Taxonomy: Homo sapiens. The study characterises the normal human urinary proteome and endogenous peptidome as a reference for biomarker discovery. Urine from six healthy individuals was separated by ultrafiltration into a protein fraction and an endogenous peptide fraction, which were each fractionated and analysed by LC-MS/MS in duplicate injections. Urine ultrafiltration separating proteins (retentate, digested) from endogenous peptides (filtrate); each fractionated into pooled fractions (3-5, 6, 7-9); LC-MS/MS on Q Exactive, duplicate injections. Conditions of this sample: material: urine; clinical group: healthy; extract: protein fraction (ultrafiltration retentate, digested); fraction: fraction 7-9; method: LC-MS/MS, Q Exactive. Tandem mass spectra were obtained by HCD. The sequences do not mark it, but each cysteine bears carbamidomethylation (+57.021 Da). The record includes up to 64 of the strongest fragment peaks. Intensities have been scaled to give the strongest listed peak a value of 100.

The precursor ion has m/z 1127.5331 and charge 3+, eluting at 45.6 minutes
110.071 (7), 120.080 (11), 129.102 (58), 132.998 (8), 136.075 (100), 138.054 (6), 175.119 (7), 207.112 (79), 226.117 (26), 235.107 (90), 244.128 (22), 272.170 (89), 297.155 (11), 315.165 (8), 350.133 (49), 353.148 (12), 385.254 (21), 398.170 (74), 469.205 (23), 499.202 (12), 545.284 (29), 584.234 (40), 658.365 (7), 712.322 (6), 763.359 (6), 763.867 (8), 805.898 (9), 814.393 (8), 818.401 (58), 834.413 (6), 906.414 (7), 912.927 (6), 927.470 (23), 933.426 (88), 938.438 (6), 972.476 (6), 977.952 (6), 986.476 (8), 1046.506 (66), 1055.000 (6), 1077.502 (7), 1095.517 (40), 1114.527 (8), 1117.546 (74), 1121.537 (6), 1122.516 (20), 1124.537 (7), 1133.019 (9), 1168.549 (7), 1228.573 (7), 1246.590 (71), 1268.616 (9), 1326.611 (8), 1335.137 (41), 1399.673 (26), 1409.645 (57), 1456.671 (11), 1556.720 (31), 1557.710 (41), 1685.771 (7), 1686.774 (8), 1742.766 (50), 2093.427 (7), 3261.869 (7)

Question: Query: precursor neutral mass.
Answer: 3379.577 Da; that is (m/z − 1.00728) times 3.

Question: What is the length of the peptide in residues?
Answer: The peptide is 28 residues long.

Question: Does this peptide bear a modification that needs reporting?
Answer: Negative.

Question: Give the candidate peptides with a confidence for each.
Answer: SFYADKPETTKEQLGEFYEALDCLCIPR (prob. 99%)

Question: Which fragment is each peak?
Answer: 120.080 immonium F, 136.075 immonium Y, 175.119 y1, 207.112 a2, 235.107 b2, 244.128 int(DK), 272.170 y2, 315.165 int(ADK), 350.133 int(YAD), 385.254 y3, 398.170 b3, 469.205 b4, 545.284 y4, 584.234 b5, 658.365 y5, 712.322 b6, 763.359 b13^2+, 763.867 b13^2+ 13C, 818.401 y6, 912.927 b16^2+, 933.426 y7, 938.438 b8, 977.952 b17-NH3^2+, 986.476 b17^2+, 1046.506 y8, 1117.546 y9, 1121.537 parent-H2O^3+, 1122.516 b10-H2O, 1228.573 y10-H2O, 1246.590 y10, 1268.616 b11, 1326.611 y22-NH3^2+, 1335.137 y22^2+, 1409.645 y11, 1456.671 y24^2+, 1556.720 y12, 1685.771 y13, 1686.774 y13 13C, 1742.766 y14

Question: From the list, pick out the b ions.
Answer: b2, b3, b4, b5, b6, b8, b11, b13, b16 and b17.

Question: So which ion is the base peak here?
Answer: The peak at m/z 136.075 is the ion immonium Y, which here means the immonium ion of tyrosine.